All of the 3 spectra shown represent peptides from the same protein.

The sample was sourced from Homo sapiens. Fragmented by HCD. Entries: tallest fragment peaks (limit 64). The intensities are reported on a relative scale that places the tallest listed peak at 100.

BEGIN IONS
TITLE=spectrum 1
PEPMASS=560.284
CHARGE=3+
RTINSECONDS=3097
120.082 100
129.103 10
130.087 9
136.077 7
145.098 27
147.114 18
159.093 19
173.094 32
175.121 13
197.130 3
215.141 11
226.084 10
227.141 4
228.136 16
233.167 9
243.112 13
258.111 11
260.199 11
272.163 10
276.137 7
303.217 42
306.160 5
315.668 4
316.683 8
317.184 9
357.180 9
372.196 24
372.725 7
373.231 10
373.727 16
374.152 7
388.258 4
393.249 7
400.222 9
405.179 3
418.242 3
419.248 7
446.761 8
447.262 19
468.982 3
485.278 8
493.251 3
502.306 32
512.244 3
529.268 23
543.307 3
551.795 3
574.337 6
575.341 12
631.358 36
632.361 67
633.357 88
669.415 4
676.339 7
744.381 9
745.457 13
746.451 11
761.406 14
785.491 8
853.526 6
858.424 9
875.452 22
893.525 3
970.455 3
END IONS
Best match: TAVQEFQNQMNQLK
Est. probability: 99%
Other possibilities: none
Annotation:
ion	m/z
immonium F	120.082
y(1)-18	129.103
y(1)-17	130.087
a(2)	145.098
y(1)	147.114
b(2)	173.094
y(2)	260.199
b(3)	272.163
int(VQE)	357.180
int(NQM)	374.152
y(3)	388.258
b(4)	400.222
int(QEF)	405.179
y(4)-17	485.278
y(4)	502.306
b(5)-17	512.244
b(5)	529.268
b(6)	676.339
y(6)-17	744.381
y(6)	761.406
y(7)-17	858.424
y(7)	875.452

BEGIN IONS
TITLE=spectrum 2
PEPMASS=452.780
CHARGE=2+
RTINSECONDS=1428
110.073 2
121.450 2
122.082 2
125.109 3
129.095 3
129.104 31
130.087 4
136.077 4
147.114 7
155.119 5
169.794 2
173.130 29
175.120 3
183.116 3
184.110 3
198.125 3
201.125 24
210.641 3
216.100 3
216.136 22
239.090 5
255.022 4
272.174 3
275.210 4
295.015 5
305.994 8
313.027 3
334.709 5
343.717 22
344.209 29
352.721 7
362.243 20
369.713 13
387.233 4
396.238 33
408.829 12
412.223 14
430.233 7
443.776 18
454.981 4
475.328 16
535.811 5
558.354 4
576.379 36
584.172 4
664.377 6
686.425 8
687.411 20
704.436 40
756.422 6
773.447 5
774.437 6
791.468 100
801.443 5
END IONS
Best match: LSQTISKK
Est. probability: 99%
Other possibilities: none
Annotation:
ion	m/z
y(1)-18	129.104
y(1)-17	130.087
y(1)	147.114
a(2)	173.130
b(2)-18	183.116
int(SK-18)	198.125
b(2)	201.125
int(SQ)	216.100
int(SK)	216.136
y(2)	275.210
y(6)-18^2+	343.717
y(6)-17^2+	344.209
y(6)^2+	352.721
y(3)	362.243
y(7)-18^2+	387.233
y(7)^2+	396.238
b(4)-18	412.223
b(4)	430.233
p-18^2+	443.776
y(4)	475.328
y(5)	576.379
y(6)-18	686.425
y(6)-17	687.411
y(6)	704.436
y(7)-17	774.437
y(7)	791.468

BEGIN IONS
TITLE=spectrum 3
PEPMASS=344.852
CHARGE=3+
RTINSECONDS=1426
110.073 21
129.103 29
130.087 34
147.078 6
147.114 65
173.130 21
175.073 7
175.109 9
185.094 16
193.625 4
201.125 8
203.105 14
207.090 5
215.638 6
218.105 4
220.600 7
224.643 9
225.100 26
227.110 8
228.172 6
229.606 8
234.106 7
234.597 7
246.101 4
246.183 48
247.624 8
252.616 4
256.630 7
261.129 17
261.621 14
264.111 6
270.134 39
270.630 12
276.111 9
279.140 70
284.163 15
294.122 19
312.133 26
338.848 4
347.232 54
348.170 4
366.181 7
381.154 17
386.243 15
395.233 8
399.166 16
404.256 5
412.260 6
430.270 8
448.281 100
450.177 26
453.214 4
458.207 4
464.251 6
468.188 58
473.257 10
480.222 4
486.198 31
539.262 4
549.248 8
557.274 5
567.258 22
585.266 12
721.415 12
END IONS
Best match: SSHSSVTTVK
Est. probability: 99%
Other possibilities: none
Annotation:
ion	m/z
immonium H	110.073
y(1)-18	129.103
y(1)-17	130.087
a(2)	147.078
y(1)	147.114
int(VT-28)	173.130
b(2)	175.073
int(TT-28)	175.109
int(TT-18)	185.094
int(VT)	201.125
int(TT)	203.105
int(SH-18)	207.090
y(4)-18^2+	215.638
y(4)^2+	224.643
int(SH)	225.100
y(2)-18	228.172
b(5)-18^2+	234.597
y(2)	246.183
b(3)-18	294.122
b(3)	312.133
p-18^3+	338.848
y(3)	347.232
b(4)-18	381.154
b(4)	399.166
y(4)-18	430.270
y(4)	448.281
a(5)	458.207
y(9)-18^2+	464.251
b(5)-18	468.188
y(9)^2+	473.257
b(5)	486.198
a(6)	557.274
b(6)-18	567.258
b(6)	585.266
y(7)	721.415

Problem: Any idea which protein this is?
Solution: Torsin-1A-interacting protein 1 (TOR1AIP1, Q5JTV8).

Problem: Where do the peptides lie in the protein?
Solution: LSQTISKK (168-175), SSHSSVTTVK (227-236), TAVQEFQNQMNQLK (363-376).

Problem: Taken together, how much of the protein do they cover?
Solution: 5%, that is 32 of 583 residues.